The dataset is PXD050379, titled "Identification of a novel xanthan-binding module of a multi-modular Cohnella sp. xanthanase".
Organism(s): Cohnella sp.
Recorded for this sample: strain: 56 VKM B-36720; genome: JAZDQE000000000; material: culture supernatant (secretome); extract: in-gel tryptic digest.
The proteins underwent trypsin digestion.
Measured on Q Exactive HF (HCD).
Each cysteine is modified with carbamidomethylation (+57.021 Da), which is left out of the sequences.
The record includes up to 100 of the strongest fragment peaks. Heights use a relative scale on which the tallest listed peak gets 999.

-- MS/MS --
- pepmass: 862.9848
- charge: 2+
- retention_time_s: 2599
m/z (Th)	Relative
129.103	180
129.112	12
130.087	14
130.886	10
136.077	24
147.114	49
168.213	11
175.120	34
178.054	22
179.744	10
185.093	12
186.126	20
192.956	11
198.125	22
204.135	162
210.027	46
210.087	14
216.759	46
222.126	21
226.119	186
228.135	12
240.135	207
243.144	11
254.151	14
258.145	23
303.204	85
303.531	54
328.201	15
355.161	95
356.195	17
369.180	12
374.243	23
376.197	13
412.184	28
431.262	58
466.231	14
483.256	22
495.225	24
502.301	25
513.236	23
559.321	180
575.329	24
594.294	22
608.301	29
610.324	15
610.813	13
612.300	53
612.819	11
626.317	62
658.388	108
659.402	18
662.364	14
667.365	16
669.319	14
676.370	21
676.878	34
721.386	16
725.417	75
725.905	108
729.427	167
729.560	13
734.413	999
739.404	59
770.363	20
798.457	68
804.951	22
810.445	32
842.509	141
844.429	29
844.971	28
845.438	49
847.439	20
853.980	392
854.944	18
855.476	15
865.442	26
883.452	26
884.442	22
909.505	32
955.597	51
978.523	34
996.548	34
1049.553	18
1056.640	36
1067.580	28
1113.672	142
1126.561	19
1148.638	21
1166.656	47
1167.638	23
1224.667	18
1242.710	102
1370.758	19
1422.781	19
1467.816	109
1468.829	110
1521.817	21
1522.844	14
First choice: EKPQEGTIIAVGAGAVGK
ID confidence: almost certain, 99%
Molecular formula: C75H129N21O25
Explained intensity: 82%
Bonds covered: 17 of 17
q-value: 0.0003
Fragment assignments:
129.103 y1-H2O
130.087 y1-NH3
147.114 y1
186.126 y2-H2O
198.125 internal-PQ-CO
204.135 y2
226.119 internal-PQ
228.135 internal-AVG
240.135 b2-H2O
258.145 b2
303.204 y3
355.161 internal-PQE
374.243 y4
412.184 internal-PQEG
431.262 y5
466.231 b4-NH3
483.256 b4
502.301 y6
559.321 y7
594.294 b5-H2O
612.300 b5
626.317 internal-PQEGTI
658.388 y8
667.365 b14-H2O²⁺
669.319 b6
676.370 b14²⁺
676.878 y15-H2O²⁺
725.417 y16-H2O²⁺
725.905 y16-NH3²⁺
729.427 y9
734.413 y16²⁺
770.363 b7
798.457 y17²⁺
842.509 y10
853.980 parent-H2O²⁺
865.442 b8-H2O
883.452 b8
955.597 y11
978.523 b9-H2O
996.548 b9
1049.553 b10-H2O
1056.640 y12
1067.580 b10
1113.672 y13
1148.638 b11-H2O
1166.656 b11
1242.710 y14
1370.758 y15
1422.781 b15
1467.816 y16
1468.829 y16 iso1
1521.817 b16